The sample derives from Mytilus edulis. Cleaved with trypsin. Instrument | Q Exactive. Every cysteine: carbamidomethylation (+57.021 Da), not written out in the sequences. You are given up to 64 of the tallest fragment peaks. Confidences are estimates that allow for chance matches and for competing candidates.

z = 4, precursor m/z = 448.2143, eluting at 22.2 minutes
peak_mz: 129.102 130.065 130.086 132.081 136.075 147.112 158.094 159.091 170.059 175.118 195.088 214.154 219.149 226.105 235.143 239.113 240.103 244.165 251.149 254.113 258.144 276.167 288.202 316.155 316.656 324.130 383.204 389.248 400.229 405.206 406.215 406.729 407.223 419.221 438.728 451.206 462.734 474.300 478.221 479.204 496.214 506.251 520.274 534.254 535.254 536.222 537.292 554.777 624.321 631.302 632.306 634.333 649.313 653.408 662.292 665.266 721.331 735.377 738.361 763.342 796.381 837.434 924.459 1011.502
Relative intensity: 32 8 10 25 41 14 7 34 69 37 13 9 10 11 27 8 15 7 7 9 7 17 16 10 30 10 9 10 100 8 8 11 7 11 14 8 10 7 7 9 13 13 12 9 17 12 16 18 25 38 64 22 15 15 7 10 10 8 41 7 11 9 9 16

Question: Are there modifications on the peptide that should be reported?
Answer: No, none to report.

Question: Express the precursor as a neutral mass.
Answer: 1788.828 Da [(m/z − 1.00728) × 4].

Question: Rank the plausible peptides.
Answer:
* WATHGEPSSVNSHPQR - 0.99

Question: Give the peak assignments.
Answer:
400.229,y3
738.361,y6
175.118,y1
159.091,W immonium
624.321,y5
554.777,y10²⁺
535.254,y15³⁺
537.292,y4
1011.502,y9
506.251,y9²⁺
419.221,y7²⁺
721.331,y6-NH3
324.130,internal-HGE
462.734,y8²⁺
924.459,y8
837.434,y7
383.204,y3-NH3
478.221,b4-H2O
158.094,y1-NH3

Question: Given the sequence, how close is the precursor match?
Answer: Expected m/z 448.2146; deviation -0.6 ppm.

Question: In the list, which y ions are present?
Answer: y1, y3, y4, y5, y6, y7, y8, y9, y10 and y15.

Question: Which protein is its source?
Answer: glutamine--fructose-6-phosphate transaminase (isomerizing) (MEDL_32506, A0A8S3SJS4), residues 65 to 80.